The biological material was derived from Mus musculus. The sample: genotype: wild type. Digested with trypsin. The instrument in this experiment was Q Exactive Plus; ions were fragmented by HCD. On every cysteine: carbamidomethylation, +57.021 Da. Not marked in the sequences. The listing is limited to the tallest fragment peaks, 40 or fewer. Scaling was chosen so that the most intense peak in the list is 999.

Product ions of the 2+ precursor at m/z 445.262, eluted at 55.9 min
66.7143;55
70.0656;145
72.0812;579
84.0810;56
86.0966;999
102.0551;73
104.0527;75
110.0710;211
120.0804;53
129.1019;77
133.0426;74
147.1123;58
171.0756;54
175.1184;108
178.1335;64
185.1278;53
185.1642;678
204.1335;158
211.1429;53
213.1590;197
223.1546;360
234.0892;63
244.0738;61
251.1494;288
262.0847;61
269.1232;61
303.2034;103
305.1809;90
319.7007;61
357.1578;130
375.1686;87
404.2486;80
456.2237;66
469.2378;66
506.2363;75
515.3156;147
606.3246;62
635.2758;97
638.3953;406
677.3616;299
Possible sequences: {"VIAAMTVGK": 0.99}
Modified residues: none
Elemental formula: C39H72N10O11S
Theoretical neutral mass: 888.5103 Da
Matched intensity: 55%
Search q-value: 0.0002
Measured neutral mass: 888.509 Da
Ions assigned: 86.0966 imm L/I, 185.1642 a2, 72.0812 imm V, 677.3616 y7, 213.1590 b2, 204.1335 y2, 303.2034 y3, 375.1686 int(AAMT), 404.2486 y4, 129.1019 y1-H2O, 104.0527 imm M, 606.3246 y6, 147.1123 y1, 84.0810 imm K-NH3, 185.1278 int(IA)